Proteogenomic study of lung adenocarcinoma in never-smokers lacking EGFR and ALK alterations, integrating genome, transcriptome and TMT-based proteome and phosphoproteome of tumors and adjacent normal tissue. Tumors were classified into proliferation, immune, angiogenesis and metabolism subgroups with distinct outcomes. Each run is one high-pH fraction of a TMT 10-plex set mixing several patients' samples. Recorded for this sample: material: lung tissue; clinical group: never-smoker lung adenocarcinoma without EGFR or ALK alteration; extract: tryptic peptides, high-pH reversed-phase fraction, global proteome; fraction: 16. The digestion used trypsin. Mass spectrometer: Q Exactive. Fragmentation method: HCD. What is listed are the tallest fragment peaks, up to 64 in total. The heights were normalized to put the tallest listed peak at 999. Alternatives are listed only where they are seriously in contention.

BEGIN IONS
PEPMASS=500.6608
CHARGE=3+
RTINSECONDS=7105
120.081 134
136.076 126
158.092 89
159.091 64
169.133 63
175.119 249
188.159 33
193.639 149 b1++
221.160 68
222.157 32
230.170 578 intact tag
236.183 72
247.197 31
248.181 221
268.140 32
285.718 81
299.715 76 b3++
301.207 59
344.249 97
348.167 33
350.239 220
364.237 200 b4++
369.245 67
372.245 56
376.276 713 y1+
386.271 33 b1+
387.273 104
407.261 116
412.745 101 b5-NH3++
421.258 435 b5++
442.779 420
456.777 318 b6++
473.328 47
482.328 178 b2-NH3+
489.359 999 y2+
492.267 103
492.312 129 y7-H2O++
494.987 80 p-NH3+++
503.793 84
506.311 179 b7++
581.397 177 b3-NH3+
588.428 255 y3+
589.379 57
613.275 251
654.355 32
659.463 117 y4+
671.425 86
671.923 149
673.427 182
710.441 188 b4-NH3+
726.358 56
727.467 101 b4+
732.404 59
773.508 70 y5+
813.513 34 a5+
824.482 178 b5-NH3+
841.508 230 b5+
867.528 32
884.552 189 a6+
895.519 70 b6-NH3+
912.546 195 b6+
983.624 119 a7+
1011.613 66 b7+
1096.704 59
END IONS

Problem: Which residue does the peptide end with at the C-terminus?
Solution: K, that is, lysine.

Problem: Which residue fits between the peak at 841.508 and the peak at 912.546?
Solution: The residue mass of alanine (A) is 71.037, which matches the gap of 71.038.

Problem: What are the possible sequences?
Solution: [+229.1629]-RLVENAVLK[+229.1629], probability 99%

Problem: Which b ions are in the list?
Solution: b1, b3, b4, b5, b6 and b7.

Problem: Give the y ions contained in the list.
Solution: y1, y2, y3, y4 and y5.